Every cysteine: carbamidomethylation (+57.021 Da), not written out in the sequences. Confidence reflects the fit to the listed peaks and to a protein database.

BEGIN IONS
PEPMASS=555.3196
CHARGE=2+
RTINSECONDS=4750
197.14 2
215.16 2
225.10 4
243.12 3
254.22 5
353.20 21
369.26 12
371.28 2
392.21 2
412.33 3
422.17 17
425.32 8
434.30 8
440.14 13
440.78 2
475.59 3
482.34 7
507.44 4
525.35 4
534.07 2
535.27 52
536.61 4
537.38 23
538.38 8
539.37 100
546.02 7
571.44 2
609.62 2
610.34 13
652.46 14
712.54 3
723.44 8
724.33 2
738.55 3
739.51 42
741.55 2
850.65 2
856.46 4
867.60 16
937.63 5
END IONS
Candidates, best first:
1. ELQSLGLDVK(+8) - confident
Formula: C42[13C]6H84N10[15N]2O17
Mass error: +2.4 ppm
Explained intensity: 66%
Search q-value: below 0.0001
From protein: DNA-directed RNA polymerase subunit beta (rpoB, A6QEJ4)
Protein positions: 1134-1143
Species: Staphylococcus aureus
Residues the ladder does not order: E1-L2, V9-K10
Peak labels: 254.22 is y2, 369.26 is y3, 482.34 is y4, 539.37 is y5, 652.46 is y6, 739.51 is y7, 867.60 is y8, 434.30 is y8^2, 243.12 is b2, 371.28 is b3, 571.44 is b5, 741.55 is b7, 856.46 is b8, 425.32 is y8-H2O^2, 225.10 is b2-H2O, 353.20 is b3-H2O, 440.14 is b4-H2O, 610.34 is b6-H2O, 723.44 is b7-H2O, 937.63 is b9-H2O, 215.16 is a2

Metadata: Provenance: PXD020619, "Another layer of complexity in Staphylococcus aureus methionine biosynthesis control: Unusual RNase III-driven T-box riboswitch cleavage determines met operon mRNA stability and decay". Sample origin: Staphylococcus aureus subsp. aureus str. Newman. The enzyme used for digestion was trypsin. The method of fragmentation was CID. MS2 resolution: low (0.5 m/z tolerance).